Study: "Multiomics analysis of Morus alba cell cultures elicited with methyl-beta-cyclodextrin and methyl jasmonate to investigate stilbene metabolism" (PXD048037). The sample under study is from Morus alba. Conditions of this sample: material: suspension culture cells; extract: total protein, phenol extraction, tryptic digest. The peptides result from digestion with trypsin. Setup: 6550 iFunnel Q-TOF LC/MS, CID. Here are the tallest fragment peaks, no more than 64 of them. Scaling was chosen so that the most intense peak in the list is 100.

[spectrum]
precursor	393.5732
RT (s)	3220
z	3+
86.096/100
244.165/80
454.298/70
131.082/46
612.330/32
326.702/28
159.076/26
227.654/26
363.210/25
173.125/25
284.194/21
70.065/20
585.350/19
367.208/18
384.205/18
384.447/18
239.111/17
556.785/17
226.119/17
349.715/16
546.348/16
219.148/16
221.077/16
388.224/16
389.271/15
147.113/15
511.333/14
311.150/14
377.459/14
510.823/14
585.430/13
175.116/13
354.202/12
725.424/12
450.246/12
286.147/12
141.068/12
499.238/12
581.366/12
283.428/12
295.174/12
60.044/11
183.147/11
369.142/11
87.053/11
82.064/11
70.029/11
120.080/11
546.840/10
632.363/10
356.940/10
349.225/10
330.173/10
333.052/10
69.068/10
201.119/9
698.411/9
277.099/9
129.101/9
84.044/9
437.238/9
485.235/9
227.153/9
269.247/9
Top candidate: SADKPLLPLPK (prob. 90%)
Elemental formula: C55H95N13O15
Calculated monoisotopic mass: 1177.7071 Da
Intensity explained: 49%
Bond coverage: 7 of 10
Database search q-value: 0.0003
Protein match: beta-glucosidase (L484_009351, W9RE06)
Measured neutral mass: 1177.698 Da
Peak annotations: 60.044 -> a1, 70.065 -> Imm-P, 86.096 -> Imm-L/I, 129.101 -> y1-H2O, 131.082 -> a2, 141.068 -> b2-H2O, 147.113 -> y1, 159.076 -> b2, 227.654 -> y4^2, 244.165 -> y2, 284.194 -> y5^2, 354.202 -> b7-H2O^2, 363.210 -> b7^2, 389.271 -> y7^2, 454.298 -> y4, 510.823 -> y9^2, 546.348 -> y10^2, 612.330 -> b6, 725.424 -> b7